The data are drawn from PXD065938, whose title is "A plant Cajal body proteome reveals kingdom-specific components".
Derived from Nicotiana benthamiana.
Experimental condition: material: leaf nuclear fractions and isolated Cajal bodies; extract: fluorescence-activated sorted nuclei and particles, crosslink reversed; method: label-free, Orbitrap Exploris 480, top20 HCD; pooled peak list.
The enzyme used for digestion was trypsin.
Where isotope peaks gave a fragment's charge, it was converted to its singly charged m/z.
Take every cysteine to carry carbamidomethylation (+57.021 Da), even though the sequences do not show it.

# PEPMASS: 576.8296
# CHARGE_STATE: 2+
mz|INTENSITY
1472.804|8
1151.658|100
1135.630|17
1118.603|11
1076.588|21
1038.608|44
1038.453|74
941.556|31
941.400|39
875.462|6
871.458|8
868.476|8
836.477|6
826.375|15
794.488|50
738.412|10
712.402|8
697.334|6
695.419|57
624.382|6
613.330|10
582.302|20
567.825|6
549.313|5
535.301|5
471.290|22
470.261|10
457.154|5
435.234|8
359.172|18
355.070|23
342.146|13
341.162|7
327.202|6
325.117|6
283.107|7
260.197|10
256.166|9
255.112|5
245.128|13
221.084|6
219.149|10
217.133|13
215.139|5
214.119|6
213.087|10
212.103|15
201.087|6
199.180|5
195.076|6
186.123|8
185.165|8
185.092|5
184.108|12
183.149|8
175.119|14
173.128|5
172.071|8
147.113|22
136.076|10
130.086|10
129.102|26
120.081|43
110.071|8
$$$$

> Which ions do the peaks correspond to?
imm H 110.07; imm F 120.08; y1-18 129.10; y1-17 130.09; y1 147.11; a2 184.11; b2-17 195.08; b2 212.10; y2 260.20; b3-18 341.16; b3-17 342.15; b3 359.17; precursor-18(2+) 567.83; y5 624.38; y6 695.42; y7 794.49; y8 941.56; y9 1038.61

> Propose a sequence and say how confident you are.
NPFVANHLLK
Probability: 0.99